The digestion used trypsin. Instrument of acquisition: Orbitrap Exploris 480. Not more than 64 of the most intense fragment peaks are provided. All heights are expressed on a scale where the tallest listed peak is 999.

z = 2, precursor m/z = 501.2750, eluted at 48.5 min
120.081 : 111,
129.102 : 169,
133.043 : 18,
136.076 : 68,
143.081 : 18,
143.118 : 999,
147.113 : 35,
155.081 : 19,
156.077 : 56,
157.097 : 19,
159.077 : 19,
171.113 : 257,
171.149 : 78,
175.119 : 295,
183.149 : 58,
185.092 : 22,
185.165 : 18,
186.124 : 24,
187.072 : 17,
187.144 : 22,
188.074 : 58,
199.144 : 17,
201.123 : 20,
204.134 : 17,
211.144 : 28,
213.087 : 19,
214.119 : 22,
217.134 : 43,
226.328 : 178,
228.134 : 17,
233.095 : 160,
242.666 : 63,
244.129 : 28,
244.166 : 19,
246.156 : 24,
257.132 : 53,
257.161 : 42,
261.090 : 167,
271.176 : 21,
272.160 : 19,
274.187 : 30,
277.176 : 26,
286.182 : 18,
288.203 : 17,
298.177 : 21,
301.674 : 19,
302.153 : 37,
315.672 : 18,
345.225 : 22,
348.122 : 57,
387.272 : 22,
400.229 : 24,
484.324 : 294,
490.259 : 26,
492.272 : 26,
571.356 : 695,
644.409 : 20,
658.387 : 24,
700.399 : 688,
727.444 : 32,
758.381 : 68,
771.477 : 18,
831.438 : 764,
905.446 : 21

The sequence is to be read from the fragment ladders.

Precursor neutral mass is 1000.535 Da (m/z 501.2750, charge state 2+).

y fragments, read from the C-terminus, starting with one water and one proton (19.018):
y1 175.119: +156.101 = R
y2 274.187: +99.068 = V
y3 387.272: +113.085 = L/I
y4 484.324: +97.052 = P
y5 571.356: +87.032 = S
y6 700.399: +129.043 = E
y7 831.438: +131.039 = M
What remains between the final y ion and the whole peptide (MH+)? 170.10 = a gap that could be A + V, or G + L/I

Stepping through the b ions from the N-terminus, beginning from a proton (1.007):
b2 171.113: +170.106 = a gap that could be A + V, or G + L/I
b3 302.153: +131.040 = M

From these steps alone: <170.106>MESPLVR. I and L are not distinguished.

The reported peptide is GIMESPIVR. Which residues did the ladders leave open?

170.106 = GI (calculated 170.106)
The whole peptide comes to 1000.538 Da, against 1000.535 measured.

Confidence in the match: 0.99
Annotation: {"175.119": "y1", "274.187": "y2", "387.272": "y3", "484.324": "y4", "242.666": "y4++", "571.356": "y5", "286.182": "y5++", "700.399": "y6", "831.438": "y7", "171.113": "b2", "302.153": "b3", "257.161": "y2-NH3", "277.176": "y5-H2O++", "143.118": "a2", "492.272": "parent-H2O++", "157.097": "internal SP-CO", "183.149": "internal PI-CO", "185.092": "internal SP", "211.144": "internal PI", "233.095": "internal ME-CO", "261.090": "internal ME", "298.177": "internal SPI", "348.122": "internal MES"}